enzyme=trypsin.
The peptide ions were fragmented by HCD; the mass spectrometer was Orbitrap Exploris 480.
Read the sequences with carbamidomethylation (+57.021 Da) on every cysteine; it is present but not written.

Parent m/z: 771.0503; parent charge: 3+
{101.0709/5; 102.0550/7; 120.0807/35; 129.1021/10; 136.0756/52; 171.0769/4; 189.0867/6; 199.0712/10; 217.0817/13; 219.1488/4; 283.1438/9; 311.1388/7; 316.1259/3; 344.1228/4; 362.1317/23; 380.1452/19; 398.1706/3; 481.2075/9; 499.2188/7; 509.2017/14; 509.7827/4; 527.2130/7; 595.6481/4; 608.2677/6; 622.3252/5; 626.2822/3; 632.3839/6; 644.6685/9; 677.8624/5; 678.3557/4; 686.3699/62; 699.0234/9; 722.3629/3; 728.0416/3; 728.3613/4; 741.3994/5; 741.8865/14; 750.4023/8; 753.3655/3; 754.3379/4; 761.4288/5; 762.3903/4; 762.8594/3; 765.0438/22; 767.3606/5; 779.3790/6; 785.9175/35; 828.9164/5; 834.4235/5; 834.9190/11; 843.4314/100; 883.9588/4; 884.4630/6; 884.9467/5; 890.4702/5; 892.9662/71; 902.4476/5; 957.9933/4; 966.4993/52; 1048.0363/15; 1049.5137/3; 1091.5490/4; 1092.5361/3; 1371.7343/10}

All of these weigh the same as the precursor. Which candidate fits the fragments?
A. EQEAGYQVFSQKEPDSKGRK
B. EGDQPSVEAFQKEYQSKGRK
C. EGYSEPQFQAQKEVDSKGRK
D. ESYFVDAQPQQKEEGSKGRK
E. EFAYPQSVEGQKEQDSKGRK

Option D: ESYFVDAQPQQKEEGSKGRK.

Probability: 99%
Peak annotations: 632.3839 y6, 761.4288 y7, 890.4702 y8, 509.7827 y9++, 1371.7343 y12, 686.3699 y12++, 750.4023 y13++, 785.9175 y14++, 843.4314 y15++, 892.9662 y16++, 966.4993 y17++, 644.6685 y17+++, 1048.0363 y18++, 699.0234 y18+++, 1091.5490 y19++, 217.0817 b2, 380.1452 b3, 527.2130 b4, 626.2822 b5, 129.1021 y1-H2O, 677.8624 y12-NH3++, 741.3994 y13-H2O++, 741.8865 y13-NH3++, 834.4235 y15-H2O++, 834.9190 y15-NH3++, 883.9588 y16-H2O++, 957.9933 y17-NH3++, 199.0712 b2-H2O, 362.1317 b3-H2O, 509.2017 b4-H2O, 608.2677 b5-H2O, 102.0550 a1, 189.0867 a2, 499.2188 a4, 765.0438 precursor-H2O+++, 283.1438 internal YF-CO, 311.1388 internal YF, 398.1706 internal SYF, 101.0709 immonium Q, 120.0807 immonium F, 136.0756 immonium Y, 884.4630 y16-H2O++ isotope